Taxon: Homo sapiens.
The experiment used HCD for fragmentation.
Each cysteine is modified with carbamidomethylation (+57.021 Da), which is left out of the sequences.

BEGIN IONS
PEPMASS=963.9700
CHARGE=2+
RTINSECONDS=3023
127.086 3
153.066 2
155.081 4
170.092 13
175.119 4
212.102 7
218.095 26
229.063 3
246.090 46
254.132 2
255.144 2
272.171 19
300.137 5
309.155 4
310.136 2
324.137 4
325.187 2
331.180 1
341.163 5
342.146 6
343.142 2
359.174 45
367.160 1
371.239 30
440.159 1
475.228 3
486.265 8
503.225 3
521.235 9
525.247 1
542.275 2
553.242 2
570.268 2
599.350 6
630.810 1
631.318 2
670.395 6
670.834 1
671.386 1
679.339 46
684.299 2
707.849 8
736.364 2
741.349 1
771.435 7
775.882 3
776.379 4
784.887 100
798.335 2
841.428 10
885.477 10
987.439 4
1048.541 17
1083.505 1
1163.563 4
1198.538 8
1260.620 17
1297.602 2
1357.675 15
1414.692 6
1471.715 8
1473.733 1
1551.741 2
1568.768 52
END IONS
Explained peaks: [(175.119, "y1 +R"), (272.171, "y2 +P"), (371.239, "y3 +V"), (486.265, "y4 +D"), (599.350, "y5 +L"), (771.435, "y7 +TA"), (885.477, "y8 +N"), (1048.541, "y9 +Y"), (1163.563, "y10 +D"), (1260.620, "y11 +P"), (630.810, "y11++"), (1357.675, "y12 +P"), (679.339, "y12++"), (1414.692, "y13 +G"), (707.849, "y13++"), (1471.715, "y14 +G"), (736.364, "y14++"), (1568.768, "y15 +P"), (784.887, "y15++"), (841.428, "y16++ +L"), (246.090, "b2 +NM"), (359.174, "b3 +L"), (570.268, "b6 +PGG"), (255.144, "y2-NH3"), (1551.741, "y15-NH3"), (775.882, "y15-H2O++"), (776.379, "y15-NH3++"), (229.063, "b2-NH3"), (341.163, "b3-H2O"), (342.146, "b3-NH3"), (553.242, "b6-NH3"), (218.095, "a2"), (331.180, "a3"), (542.275, "a6"), (127.086, "PG-CO internal"), (155.081, "PG internal"), (212.102, "PGG internal"), (309.155, "PGGP internal"), (325.187, "LPGG internal"), (367.160, "GPPD internal"), (521.235, "PGGPPD internal"), (631.318, "y11++ 13C")]
Best candidate: NMLPGGPPDYNTALDVPR
Confidence: near certain
Other candidates: -
Calculated monoisotopic mass: 1925.9305 Da
Error: -2.6 ppm
Explained intensity: 89%
Backbone bonds with an ion: 15 of 17
Precursor neutral mass: 1925.925 Da
Residues whose order the peaks leave open: N1-M2, T12-A13